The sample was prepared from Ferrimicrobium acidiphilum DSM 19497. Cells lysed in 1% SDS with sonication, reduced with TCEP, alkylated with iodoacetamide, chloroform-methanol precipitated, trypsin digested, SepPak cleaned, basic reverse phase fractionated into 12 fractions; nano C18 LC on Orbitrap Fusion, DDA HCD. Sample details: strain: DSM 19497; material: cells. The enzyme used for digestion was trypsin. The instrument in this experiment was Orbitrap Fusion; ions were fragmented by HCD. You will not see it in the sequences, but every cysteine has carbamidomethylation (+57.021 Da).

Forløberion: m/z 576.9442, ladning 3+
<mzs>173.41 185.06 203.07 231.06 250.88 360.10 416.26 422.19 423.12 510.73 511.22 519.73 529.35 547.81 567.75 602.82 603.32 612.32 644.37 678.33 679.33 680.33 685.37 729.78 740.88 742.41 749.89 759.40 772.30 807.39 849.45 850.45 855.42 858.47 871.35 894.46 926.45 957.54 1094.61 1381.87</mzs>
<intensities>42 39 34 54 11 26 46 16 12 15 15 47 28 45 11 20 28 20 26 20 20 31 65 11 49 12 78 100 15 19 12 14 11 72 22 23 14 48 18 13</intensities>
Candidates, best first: {"DDEFQHVVDDIQLR": "99%"}
PTMs: none
Molecular formula: C74H113N21O27
Calculated mass: 1727.8115 Da
Precursor mass error: -0.4 ppm
Cleavages seen: 10 of 13
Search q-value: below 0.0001
Species: Ferrimicrobium acidiphilum
Residues the ladder does not order: F4-Q5, Q12-R14
Assigned peaks: 203.07: a2, 231.06: b2, 360.10: b3, 416.26: y3, 529.35: y4, 547.81: y9^2+, 602.82: y10-18^2+, 603.32: y10-17^2+, 644.37: y5, 685.37: y11^2+, 740.88: y12-18^2+, 749.89: y12^2+, 759.40: y6, 772.30: b6, 807.39: y13^2+, 858.47: y7, 871.35: b7, 957.54: y8, 1094.61: y9